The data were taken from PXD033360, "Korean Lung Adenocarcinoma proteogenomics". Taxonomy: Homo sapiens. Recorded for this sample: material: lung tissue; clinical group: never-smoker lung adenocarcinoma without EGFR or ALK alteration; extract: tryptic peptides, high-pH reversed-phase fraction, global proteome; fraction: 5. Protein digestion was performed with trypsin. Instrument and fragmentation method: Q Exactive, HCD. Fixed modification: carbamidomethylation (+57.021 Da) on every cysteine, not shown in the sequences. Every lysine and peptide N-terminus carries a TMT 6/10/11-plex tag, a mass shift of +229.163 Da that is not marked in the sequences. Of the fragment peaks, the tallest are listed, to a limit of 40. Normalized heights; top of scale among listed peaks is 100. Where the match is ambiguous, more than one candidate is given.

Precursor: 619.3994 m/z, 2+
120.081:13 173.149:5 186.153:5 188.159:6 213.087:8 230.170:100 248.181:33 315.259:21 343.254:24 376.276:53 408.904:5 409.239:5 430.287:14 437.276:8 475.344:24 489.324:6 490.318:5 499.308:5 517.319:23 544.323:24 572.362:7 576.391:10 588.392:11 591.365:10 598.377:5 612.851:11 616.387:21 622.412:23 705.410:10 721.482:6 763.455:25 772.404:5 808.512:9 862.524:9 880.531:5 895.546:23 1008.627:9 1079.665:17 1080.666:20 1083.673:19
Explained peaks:
y1 +K	376.276
y2 +V	475.344
y3 +F	622.412
y4 +V	721.482
y5 +S	808.512
y6 +S	895.546
b1 +L	343.254
b2 +S	430.287
b3 +S	517.319
b4 +V	616.387
b5 +F	763.455
b6 +V	862.524
b3-H2O	499.308
b4-H2O	598.377
a1	315.259
a3	489.324
a4	588.392
F immonium	120.081
tag ion	230.170
Top candidate: LSSVFVK (99%)
Theoretical neutral mass: 1236.7848 Da | Share of listed intensity explained: 65% | Precursor neutral mass: 1236.784 Da | Stretches of unproven order: none